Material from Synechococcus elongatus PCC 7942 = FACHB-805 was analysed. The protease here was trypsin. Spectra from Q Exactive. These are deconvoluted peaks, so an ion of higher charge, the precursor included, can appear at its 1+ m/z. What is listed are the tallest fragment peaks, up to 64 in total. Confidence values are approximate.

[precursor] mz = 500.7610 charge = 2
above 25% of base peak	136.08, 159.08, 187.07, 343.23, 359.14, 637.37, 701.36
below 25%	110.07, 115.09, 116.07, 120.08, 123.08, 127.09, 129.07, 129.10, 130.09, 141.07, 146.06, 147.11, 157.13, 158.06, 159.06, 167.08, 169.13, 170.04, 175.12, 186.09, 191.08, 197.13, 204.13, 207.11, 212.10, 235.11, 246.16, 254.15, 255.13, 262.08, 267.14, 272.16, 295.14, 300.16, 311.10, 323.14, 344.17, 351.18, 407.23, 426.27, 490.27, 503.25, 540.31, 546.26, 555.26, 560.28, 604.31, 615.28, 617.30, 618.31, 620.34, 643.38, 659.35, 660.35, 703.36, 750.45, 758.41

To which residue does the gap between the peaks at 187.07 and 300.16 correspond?
Here the gap is 113.09, a match for leucine or isoleucine (L/I) with its residue mass of 113.08.

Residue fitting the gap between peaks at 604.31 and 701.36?
The gap amounts to 97.05; the matching residue is proline (P) at residue mass 97.05.

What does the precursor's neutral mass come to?
Take the m/z, subtract 1.00728, multiply what remains by 2, and you get 999.507 Da.

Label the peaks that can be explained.
y1-18 = 129.10 | y1-17 = 130.09 | y1 = 147.11 | a2 = 159.08 | internal-PV-28 = 169.13 | b2 = 187.07 | internal-PV = 197.13 | internal-PN = 212.10 | internal-NM(ox) = 262.08 | a3 = 272.16 | b3 = 300.16 | y3 = 343.23 | y6^2 = 351.18 | internal-PNM(ox) = 359.14 | y4-64 = 426.27 | y4 = 490.27 | y5-64 = 540.31 | internal-PNM(ox)PV = 555.26 | y5 = 604.31 | y6-64 = 637.37 | y6 = 701.36 | y7-64 = 750.45

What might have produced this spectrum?
#1 DALPNM(ox)PVK	0.99